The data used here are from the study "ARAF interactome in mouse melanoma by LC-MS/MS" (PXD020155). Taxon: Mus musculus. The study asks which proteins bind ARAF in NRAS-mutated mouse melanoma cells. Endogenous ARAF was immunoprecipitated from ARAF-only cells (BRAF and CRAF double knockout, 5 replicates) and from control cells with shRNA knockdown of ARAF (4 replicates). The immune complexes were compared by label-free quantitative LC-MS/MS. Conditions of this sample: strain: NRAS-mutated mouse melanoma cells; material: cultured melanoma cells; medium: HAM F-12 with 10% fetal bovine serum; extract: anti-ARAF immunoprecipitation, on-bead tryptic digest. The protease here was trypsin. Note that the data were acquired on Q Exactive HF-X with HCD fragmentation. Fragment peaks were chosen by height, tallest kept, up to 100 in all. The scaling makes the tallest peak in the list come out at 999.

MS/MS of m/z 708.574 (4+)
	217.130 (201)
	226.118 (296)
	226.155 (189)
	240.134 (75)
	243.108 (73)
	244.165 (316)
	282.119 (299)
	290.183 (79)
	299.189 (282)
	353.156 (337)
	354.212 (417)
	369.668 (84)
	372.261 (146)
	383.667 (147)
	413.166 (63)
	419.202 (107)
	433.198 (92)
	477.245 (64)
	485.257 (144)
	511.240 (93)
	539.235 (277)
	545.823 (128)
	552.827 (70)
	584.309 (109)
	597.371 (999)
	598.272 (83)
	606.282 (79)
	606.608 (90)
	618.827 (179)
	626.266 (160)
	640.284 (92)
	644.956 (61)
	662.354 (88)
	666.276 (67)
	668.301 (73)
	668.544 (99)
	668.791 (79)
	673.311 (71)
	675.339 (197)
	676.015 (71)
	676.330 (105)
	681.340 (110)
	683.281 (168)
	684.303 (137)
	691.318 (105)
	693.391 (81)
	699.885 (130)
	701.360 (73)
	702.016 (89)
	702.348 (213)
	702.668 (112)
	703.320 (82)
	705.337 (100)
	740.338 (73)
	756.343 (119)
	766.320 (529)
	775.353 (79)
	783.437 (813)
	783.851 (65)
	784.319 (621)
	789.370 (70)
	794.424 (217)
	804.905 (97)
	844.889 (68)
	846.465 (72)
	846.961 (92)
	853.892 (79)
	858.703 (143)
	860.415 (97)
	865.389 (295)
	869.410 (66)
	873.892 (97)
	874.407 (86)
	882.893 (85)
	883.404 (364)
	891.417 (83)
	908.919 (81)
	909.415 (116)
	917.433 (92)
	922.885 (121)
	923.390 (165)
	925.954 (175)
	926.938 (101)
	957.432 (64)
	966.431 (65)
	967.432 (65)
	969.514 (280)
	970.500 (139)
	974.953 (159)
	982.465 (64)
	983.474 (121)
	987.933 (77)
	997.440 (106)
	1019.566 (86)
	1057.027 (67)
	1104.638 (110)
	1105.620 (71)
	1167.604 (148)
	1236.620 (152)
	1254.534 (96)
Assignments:
- 226.118: PQ internal
- 226.155: y2-H2O
- 243.108: NQ internal
- 244.165: y2
- 282.119: b3
- 299.189: y5²⁺
- 353.156: b4
- 354.212: PQK internal
- 372.261: y3
- 383.667: b8-H2O²⁺
- 433.198: b9-H2O²⁺
- 485.257: y8²⁺
- 511.240: a5
- 539.235: b5
- 584.309: y10²⁺
- 597.371: y5
- 598.272: a6
- 618.827: y11-H3PO4²⁺
- 626.266: b6
- 668.301: PTWGEP internal
- 683.281: b7
- 740.338: b14-H2O²⁺
- 766.320: b8-H2O
- 783.437: y7
- 783.851: b15-H3PO4²⁺
- 789.370: y13²⁺
- 804.905: y14-H3PO4²⁺
- 844.889: y14-H2O²⁺
- 853.892: y14²⁺
- 865.389: b9-H2O
- 882.893: b17-H3PO4²⁺
- 883.404: b9
- 908.919: y15-H2O²⁺
- 909.415: y15-NH3²⁺
- 922.885: b17-H2O²⁺
- 923.390: b17-H2O²⁺ M+1
- 925.954: y16-H3PO4²⁺
- 966.431: y16-NH3²⁺
- 969.514: y8
- 997.440: b10
- 1167.604: y10
- 1254.534: b12
Best match: SGHAWSGTVNQEDKS[Phospho]PTWGEPQKPK
P(correct): 98%
Could also be: none in contention
Mods: phosphorylation on S15 | Theoretical neutral mass: 2830.2712 Da | Share of listed intensity explained: 58% | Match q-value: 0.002 | Protein match: Trinucleotide repeat-containing gene 6C protein (Tnrc6c, Q3UHC0) | Residues: 554-578 | Measured neutral mass: 2830.267 Da